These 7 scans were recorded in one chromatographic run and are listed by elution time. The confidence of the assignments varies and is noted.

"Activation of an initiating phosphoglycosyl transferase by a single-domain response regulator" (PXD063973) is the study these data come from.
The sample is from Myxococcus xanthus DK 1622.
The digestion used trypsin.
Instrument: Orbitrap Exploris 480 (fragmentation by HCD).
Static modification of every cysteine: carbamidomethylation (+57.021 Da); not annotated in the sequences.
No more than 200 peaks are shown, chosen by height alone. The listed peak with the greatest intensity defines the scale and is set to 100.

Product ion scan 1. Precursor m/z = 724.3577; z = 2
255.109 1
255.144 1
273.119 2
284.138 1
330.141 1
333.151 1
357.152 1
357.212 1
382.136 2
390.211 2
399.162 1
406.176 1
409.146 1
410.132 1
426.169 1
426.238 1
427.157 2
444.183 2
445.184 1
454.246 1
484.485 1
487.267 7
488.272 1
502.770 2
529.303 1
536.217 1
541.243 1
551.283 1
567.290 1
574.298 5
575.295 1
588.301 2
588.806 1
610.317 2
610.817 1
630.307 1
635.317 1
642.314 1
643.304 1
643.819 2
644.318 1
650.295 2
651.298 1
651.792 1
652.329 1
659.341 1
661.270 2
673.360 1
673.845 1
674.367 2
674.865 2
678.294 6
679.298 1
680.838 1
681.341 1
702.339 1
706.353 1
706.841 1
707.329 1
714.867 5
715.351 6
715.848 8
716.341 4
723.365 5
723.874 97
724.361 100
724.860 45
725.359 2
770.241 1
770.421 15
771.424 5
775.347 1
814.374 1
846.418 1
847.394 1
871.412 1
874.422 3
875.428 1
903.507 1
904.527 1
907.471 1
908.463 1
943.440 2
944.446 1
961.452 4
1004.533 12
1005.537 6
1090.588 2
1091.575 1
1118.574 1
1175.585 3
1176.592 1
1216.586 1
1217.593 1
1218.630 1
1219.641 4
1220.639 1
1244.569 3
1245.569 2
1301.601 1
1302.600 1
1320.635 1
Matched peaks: 255.109 b3-H2O | 273.119 b3 | 284.138 internal PW | 330.141 b4 | 357.152 internal GQGN | 390.211 y3 | 426.169 b5-H2O | 427.157 b5-NH3 | 444.183 b5 | 445.184 b5 iso1 | 454.246 y8 2+ | 487.267 y4 | 488.272 y4 iso1 | 502.770 y9 2+ | 541.243 b6 | 551.283 y10-NH3 2+ | 567.290 internal PVSPW | 574.298 y5 | 588.301 y11 2+ | 588.806 y11 2+ iso1 | 643.819 y12-NH3 2+ | 644.318 y12-NH3 2+ iso1 | 652.329 y12 2+ | 661.270 b7-NH3 | 673.360 y6 | 678.294 b7 | 679.298 b7 iso1 | 680.838 y13 2+ | 681.341 y13 2+ iso1 | 715.351 precursor-H2O 2+ | 715.848 precursor-NH3 2+ | 724.361 precursor 2+ | 724.860 precursor 2+ iso1 | 725.359 precursor 2+ iso2 | 770.421 y7 | 771.424 y7 iso1 | 775.347 b8 | 846.418 a9 | 874.422 b9 | 875.428 b9 iso1 | 907.471 y8 | 943.440 b10-H2O | 944.446 b10-H2O iso1 | 961.452 b10 | 1004.533 y9 | 1005.537 y9 iso1 | 1118.574 y10 | 1175.585 y11 | 1176.592 y11 iso1 | 1216.586 a12 | 1217.593 a12 iso1 | 1244.569 b12 | 1245.569 b12 iso1 | 1301.601 b13 | 1302.600 b13 iso1
Rank 1: SGQGNPHPVSPWGK
Estimated confidence: 99%
Could also be: none found

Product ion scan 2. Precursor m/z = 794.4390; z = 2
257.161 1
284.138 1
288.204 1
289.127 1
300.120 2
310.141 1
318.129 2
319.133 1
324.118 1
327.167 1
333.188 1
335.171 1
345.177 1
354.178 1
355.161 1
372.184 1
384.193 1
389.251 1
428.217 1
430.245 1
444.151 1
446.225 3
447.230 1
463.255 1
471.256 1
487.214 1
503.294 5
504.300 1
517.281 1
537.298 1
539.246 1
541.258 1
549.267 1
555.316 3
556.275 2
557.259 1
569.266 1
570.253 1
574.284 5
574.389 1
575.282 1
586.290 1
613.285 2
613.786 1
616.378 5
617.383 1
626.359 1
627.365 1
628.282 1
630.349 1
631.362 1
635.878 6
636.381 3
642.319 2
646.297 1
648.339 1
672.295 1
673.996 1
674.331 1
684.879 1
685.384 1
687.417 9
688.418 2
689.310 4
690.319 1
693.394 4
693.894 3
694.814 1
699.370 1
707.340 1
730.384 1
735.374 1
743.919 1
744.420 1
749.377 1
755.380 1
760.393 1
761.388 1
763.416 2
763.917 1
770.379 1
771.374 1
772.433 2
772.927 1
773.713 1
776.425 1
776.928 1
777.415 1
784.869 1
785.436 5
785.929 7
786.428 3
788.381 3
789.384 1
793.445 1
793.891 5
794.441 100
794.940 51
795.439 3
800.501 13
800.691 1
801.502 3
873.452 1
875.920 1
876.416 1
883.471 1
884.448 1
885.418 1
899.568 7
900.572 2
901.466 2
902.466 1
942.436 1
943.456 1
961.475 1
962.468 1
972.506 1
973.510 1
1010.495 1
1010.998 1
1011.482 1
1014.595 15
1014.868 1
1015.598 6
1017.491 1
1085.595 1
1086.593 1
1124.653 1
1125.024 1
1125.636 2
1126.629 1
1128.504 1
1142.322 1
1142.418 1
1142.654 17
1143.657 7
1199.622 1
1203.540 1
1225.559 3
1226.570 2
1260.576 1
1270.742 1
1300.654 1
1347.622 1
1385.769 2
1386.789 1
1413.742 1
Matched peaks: 257.161 internal KQ | 288.204 y2 | 300.120 b3-H2O | 318.129 b3 | 319.133 b3 iso1 | 327.167 internal TDK-H2O | 345.177 internal TDK | 389.251 y3 | 428.217 b4-H2O | 446.225 b4 | 447.230 b4 iso1 | 471.256 internal KQDV | 487.214 internal DKQD | 503.294 y4 | 504.300 y4 iso1 | 556.275 b5-H2O | 557.259 b5-NH3 | 574.284 b5 | 575.282 b5 iso1 | 616.378 y5 | 617.383 y5 iso1 | 635.878 y11 2+ | 636.381 y11 2+ iso1 | 684.879 y12-NH3 2+ | 685.384 y12-NH3 2+ iso1 | 687.417 y6 | 688.418 y6 iso1 | 689.310 b6 | 690.319 b6 iso1 | 693.394 y12 2+ | 693.894 y12 2+ iso1 | 743.919 y13 2+ | 744.420 y13 2+ iso1 | 785.436 precursor-H2O 2+ | 785.929 precursor-NH3 2+ | 786.428 precursor-NH3 2+ iso1 | 788.381 b7 | 789.384 b7 iso1 | 794.441 precursor 2+ | 794.940 precursor 2+ iso1 | 795.439 precursor 2+ iso2 | 800.501 y7 | 801.502 y7 iso1 | 899.568 y8 | 900.572 y8 iso1 | 901.466 b8 | 902.466 b8 iso1 | 972.506 b9 | 973.510 b9 iso1 | 1014.595 y9 | 1015.598 y9 iso1 | 1085.595 b10 | 1086.593 b10 iso1 | 1124.653 y10-H2O | 1125.636 y10-NH3 | 1142.654 y10 | 1143.657 y10 iso1 | 1199.622 b11 | 1270.742 y11 | 1385.769 y12
Rank 1: TTDKQDVLAINTIR
Estimated confidence: 99%
Could also be: none found

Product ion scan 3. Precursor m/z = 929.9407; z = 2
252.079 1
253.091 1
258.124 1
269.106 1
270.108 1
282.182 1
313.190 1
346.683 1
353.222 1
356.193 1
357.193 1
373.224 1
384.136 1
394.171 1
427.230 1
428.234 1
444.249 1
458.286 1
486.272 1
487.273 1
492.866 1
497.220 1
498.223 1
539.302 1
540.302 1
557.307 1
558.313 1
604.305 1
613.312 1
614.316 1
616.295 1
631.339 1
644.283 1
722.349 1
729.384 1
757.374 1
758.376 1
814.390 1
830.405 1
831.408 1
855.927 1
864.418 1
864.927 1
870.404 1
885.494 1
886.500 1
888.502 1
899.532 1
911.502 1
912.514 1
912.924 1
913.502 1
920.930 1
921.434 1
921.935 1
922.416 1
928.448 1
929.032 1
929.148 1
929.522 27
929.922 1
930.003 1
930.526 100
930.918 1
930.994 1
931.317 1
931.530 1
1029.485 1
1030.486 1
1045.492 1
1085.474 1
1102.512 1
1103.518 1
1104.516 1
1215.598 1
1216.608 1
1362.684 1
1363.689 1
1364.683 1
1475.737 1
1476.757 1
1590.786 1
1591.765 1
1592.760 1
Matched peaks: 253.091 internal HD | 269.106 b2 | 270.108 b2 iso1 | 384.136 b3 | 497.220 b4 | 498.223 b4 iso1 | 604.305 y5 | 616.295 a5 | 644.283 b5 | 729.384 y13-H2O 2+ | 757.374 b6 | 758.376 b6 iso1 | 814.390 b7 | 830.405 y7 | 831.408 y7 iso1 | 864.418 y15 2+ | 864.927 y15 2+ iso1 | 920.930 precursor-H2O 2+ | 921.434 precursor-NH3 2+ | 921.935 precursor-NH3 2+ iso1 | 1029.485 b9 | 1030.486 b9 iso1 | 1045.492 y9 | 1085.474 y10-NH3 | 1102.512 y10 | 1103.518 y10 iso1 | 1104.516 y10 iso2 | 1215.598 y11 | 1216.608 y11 iso1 | 1362.684 y12 | 1363.689 y12 iso1 | 1364.683 y12 iso2 | 1475.737 y13 | 1590.786 y14
Rank 1: MHDLFLGNTPEAQTER
Estimated confidence: 99%
Could also be: none found

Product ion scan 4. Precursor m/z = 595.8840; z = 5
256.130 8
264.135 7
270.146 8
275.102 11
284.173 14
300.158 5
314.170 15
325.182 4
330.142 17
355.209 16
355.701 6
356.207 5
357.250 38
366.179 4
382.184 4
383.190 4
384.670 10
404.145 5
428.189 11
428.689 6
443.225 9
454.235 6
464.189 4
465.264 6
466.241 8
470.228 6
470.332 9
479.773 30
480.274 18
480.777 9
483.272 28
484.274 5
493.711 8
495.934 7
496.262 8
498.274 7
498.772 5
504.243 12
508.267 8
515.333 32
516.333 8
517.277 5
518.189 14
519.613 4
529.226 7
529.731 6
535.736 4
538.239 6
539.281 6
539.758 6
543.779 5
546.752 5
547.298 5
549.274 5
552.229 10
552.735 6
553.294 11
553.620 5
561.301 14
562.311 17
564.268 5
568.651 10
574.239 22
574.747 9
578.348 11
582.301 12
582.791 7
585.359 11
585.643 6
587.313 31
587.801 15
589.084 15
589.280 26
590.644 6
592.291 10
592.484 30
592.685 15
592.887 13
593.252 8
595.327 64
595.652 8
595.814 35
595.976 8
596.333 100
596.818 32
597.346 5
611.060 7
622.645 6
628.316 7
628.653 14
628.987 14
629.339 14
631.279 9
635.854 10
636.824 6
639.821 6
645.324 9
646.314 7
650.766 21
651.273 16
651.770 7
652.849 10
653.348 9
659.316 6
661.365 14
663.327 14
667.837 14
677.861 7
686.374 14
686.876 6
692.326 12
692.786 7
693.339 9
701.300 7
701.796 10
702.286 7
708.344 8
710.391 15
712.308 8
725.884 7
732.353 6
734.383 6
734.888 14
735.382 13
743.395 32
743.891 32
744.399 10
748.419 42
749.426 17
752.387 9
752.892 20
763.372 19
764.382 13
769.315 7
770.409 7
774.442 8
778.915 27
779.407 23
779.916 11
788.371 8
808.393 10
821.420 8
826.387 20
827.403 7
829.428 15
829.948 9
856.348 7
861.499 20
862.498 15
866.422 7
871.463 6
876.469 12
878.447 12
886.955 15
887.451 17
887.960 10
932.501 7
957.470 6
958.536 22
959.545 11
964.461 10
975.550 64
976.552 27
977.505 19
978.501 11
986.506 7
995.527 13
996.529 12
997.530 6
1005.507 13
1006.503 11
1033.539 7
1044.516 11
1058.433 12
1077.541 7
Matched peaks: 264.135 a2 | 275.102 b2-NH3 | 284.173 y2 | 355.209 y3 | 355.701 y6 2+ | 356.207 y6 2+ iso1 | 366.179 internal DLH | 384.670 b6-H2O 2+ | 404.145 b3-NH3 | 428.189 b7-H2O 2+ | 428.689 b7-H2O 2+ iso1 | 466.241 y4-NH3 | 483.272 y4 | 484.274 y4 iso1 | 493.711 b8-H2O 2+ | 495.934 y13 3+ | 498.274 y9 2+ | 498.772 y9 2+ iso1 | 518.189 b4-H2O | 519.613 y14 3+ | 529.226 b9-H2O 2+ | 529.731 b9-H2O 2+ iso1 | 538.239 b9 2+ | 553.294 y15 3+ | 562.311 y10 2+ | 592.291 precursor-H2O 5+ | 592.484 precursor-NH3 5+ | 592.685 precursor-NH3 5+ iso1 | 592.887 precursor-NH3 5+ iso2 | 593.252 b10-H2O 2+ | 631.279 b5-H2O | 635.854 y11 2+ | 650.766 b11-H2O 2+ | 651.273 b11-H2O 2+ iso1 | 651.770 b11-H2O 2+ iso2 | 677.861 y12-NH3 2+ | 686.374 y12 2+ | 686.876 y12 2+ iso1 | 701.300 b12-H2O 2+ | 701.796 b12-NH3 2+ | 710.391 y6 | 734.383 y13-H2O 2+ | 734.888 y13-NH3 2+ | 743.395 y13 2+ | 743.891 y13 2+ iso1 | 744.399 y13 2+ iso2 | 769.315 b6-NH3 | 770.409 y14-NH3 2+ | 778.915 y14 2+ | 829.428 y15 2+ | 856.348 b7-NH3 | 878.447 y16-NH3 2+ | 886.955 y16 2+ | 887.451 y16 2+ iso1 | 887.960 y16 2+ iso2 | 977.505 y9-H2O | 978.501 y9-H2O iso1 | 986.506 y18 2+ | 995.527 y9 | 996.529 y9 iso1 | 997.530 y9 iso2 | 1058.433 b9-NH3
Rank 1: QYEDLHSMAQDTANTFKGDINIQAHK
Estimated confidence: 99%
Could also be: none found
Probably co-isolated: SQNLYDIPLK, charge 2, m/z 595.82; its peaks: 330.142 b3 | 357.250 y3 | 443.225 b4 | 470.332 y4 | 585.359 y5 | 975.550 y8

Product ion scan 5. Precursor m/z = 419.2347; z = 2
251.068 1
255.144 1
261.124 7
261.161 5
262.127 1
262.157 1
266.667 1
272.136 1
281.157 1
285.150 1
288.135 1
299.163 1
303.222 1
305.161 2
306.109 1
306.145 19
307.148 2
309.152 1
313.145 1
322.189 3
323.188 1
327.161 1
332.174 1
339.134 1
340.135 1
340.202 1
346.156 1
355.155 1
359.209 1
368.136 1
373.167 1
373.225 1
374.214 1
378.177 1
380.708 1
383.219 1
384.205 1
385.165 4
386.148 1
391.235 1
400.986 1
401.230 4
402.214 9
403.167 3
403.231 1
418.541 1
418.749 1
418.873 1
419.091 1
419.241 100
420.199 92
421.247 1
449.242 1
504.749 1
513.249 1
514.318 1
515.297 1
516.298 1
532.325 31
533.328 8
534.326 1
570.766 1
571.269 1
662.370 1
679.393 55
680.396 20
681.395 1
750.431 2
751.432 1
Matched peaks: 261.161 internal FL | 266.667 y4 2+ | 288.135 b3-H2O | 305.161 y2-NH3 | 306.145 b3 | 307.148 b3 iso1 | 322.189 y2 | 340.202 y5 2+ | 401.230 y3-H2O | 402.214 y3-NH3 | 514.318 y4-H2O | 515.297 y4-NH3 | 516.298 y4-NH3 iso1 | 532.325 y4 | 533.328 y4 iso1 | 534.326 y4 iso2 | 662.370 y5-NH3 | 679.393 y5 | 680.396 y5 iso1 | 681.395 y5 iso2 | 750.431 y6 | 751.432 y6 iso1
Rank 1: SAFLPFR
Estimated confidence: 98%
Could also be: none found

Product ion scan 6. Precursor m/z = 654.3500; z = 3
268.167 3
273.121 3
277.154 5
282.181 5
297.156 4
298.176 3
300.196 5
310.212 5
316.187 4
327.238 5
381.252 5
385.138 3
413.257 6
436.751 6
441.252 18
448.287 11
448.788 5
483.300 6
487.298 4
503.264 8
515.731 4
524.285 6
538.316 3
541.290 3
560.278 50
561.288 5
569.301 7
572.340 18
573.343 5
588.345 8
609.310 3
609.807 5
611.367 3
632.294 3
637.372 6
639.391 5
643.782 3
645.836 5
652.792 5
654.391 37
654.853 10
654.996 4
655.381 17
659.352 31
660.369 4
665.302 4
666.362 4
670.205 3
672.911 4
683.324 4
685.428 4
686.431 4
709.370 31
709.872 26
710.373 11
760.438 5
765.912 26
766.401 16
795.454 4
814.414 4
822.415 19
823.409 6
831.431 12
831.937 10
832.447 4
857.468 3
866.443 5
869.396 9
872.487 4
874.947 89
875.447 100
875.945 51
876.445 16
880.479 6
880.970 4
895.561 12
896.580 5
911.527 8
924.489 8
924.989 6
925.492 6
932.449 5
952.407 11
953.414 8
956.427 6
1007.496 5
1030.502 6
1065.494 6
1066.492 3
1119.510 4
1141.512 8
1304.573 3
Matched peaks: 282.181 b3-H2O | 300.196 b3 | 436.751 y7 2+ | 609.310 y10 2+ | 709.370 y12 2+ | 709.872 y12 2+ iso1 | 710.373 y12 2+ iso2 | 765.912 y13 2+ | 831.431 y14 2+ | 831.937 y14 2+ iso1 | 874.947 y15 2+ | 875.447 y15 2+ iso1 | 875.945 y15 2+ iso2 | 876.445 y15 2+ iso3 | 924.489 y16 2+ | 924.989 y16 2+ iso1 | 925.492 y16 2+ iso2
Rank 1: LVSMLSLTEDVEALRER
Estimated confidence: 90%
Could also be: none found
Probably co-isolated: NAHSATTWSGQYVGGAEAR, charge 3, m/z 654.97; its peaks: 560.278 y6 | 659.352 y7 | 822.415 y8 | 869.396 b8 | 956.427 b9 | 1007.496 y10 | 1304.573 b12

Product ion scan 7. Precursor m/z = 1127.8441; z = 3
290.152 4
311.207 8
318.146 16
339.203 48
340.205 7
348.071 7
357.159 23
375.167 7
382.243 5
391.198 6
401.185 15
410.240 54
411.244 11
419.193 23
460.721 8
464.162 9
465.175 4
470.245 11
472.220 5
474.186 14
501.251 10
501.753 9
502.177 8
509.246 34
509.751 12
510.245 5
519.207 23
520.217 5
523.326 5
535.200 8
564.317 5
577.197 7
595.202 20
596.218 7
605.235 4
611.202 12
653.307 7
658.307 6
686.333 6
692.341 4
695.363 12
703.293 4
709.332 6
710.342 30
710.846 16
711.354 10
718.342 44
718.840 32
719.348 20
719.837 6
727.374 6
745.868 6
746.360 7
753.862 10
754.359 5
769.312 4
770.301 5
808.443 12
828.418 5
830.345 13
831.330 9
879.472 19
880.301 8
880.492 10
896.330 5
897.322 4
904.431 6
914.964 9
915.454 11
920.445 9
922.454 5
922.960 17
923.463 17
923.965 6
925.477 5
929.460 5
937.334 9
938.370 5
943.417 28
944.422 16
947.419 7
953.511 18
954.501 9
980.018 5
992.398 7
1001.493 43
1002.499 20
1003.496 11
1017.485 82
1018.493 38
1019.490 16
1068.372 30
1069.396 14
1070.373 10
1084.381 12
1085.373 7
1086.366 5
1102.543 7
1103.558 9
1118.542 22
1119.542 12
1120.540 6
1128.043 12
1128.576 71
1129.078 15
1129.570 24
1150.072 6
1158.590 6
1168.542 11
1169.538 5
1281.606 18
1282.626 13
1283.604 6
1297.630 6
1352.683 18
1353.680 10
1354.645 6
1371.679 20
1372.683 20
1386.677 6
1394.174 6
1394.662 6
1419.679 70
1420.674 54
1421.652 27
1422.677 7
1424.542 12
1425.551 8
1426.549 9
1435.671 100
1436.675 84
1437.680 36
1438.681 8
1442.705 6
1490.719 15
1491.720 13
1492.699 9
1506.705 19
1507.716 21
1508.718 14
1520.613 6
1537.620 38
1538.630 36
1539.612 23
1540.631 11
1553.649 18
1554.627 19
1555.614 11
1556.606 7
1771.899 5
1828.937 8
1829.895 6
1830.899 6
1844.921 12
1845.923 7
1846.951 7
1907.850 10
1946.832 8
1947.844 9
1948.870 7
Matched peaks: 318.146 internal PGY | 339.203 internal QLP | 340.205 internal QLP iso1 | 357.159 internal PMQ | 410.240 internal PQIA | 411.244 internal PQIA iso1 | 419.193 internal PGYT | 460.721 y9 2+ | 464.162 b5 | 470.245 internal PMQL | 474.186 internal PGMGM | 509.246 y10 2+ | 509.751 y10 2+ iso1 | 564.317 internal PQIAPG | 577.197 b6-H2O | 595.202 b6 | 709.332 y14-H2O 2+ | 718.342 y14 2+ | 718.840 y14 2+ iso1 | 719.348 y14 2+ iso2 | 753.862 y15 2+ | 754.359 y15 2+ iso1 | 880.301 b9 | 920.445 y9 | 922.960 y18 2+ | 923.463 y18 2+ iso1 | 923.965 y18 2+ iso2 | 937.334 b10 | 1017.485 y10 | 1018.493 y10 iso1 | 1019.490 y10 iso2 | 1068.372 b11 | 1118.542 y11 | 1119.542 y11 iso1 | 1120.540 y11 iso2 | 1281.606 y12 | 1371.679 y14-CH4SO | 1372.683 y14-CH4SO iso1 | 1394.174 y27 2+ | 1424.542 b14 | 1425.551 b14 iso1 | 1426.549 b14 iso2 | 1435.671 y14 | 1436.675 y14 iso1 | 1437.680 y14 iso2 | 1438.681 y14 iso3 | 1442.705 y15-CH4SO | 1506.705 y15 | 1507.716 y30-H2O 2+ | 1520.613 b15-NH3 | 1537.620 b15 | 1538.630 b15 iso1 | 1844.921 y18 | 1845.923 y18 iso1 | 1946.832 b19 | 1947.844 b19 iso1
Rank 1: MMSGGMPGMGMPMQLPQIAPGYTPPM(+15.99)GQAAMAK
Estimated confidence: 55%
Could also be: MMSGGMPGMGMPMQLPQIAPGYTPPMGQAAM(+15.99)AK - 30%
Same sequence; the site is what is uncertain.